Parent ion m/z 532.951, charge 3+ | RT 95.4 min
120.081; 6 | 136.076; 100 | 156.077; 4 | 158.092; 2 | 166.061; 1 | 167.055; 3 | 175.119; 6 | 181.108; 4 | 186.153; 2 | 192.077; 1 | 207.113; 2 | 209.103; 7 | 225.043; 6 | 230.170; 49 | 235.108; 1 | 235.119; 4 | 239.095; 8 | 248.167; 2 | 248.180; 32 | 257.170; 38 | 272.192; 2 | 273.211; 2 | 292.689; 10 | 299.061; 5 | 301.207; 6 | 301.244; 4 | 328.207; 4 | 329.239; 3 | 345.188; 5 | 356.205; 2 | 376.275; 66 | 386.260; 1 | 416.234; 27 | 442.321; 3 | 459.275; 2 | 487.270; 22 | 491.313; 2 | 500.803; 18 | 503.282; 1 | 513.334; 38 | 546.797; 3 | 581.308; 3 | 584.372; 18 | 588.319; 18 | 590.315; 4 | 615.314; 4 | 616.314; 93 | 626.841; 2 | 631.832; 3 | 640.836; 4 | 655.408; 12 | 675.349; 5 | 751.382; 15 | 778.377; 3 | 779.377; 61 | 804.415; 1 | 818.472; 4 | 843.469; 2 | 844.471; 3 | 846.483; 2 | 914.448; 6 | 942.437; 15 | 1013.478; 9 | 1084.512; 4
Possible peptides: {"[+229.1629]-ADAEYYAAHK[+229.1629]": 0.99}
Chemical formula: C67[13C]8H111N15[15N]2O21
Calculated monoisotopic mass: 1595.8350 Da
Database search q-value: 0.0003
Protein match: Erlin-1 (ERLIN1, O75477)
Protein positions: 260-269
Residues the ladder does not order: none
Peak labels:
mz,ion
136.08,Imm-Y
181.11,int AH-28
207.11,int YA-28
209.10,int AH
230.17,cleaved tag
235.11,int YA
257.17,y2^2
273.21,a1
292.69,y3^2
301.21,b1
328.21,y4^2
376.28,y1
416.23,b2
459.28,a3
487.27,b3
513.33,y2
584.37,y3
588.32,a4
616.31,b4
655.41,y4
751.38,a5
779.38,b5
818.47,y5
914.45,a6
942.44,b6
1013.48,b7
1084.51,b8

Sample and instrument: In terms of species, the sample is from Homo sapiens. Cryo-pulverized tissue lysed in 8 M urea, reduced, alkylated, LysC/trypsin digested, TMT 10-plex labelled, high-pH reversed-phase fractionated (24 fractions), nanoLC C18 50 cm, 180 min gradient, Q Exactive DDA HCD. Conditions of this sample: material: lung tissue; clinical group: never-smoker lung adenocarcinoma without EGFR or ALK alteration; extract: tryptic peptides, high-pH reversed-phase fraction, global proteome; fraction: 6. The proteins were cleaved with trypsin. The measurements used Q Exactive as the mass spectrometer and HCD for fragmentation.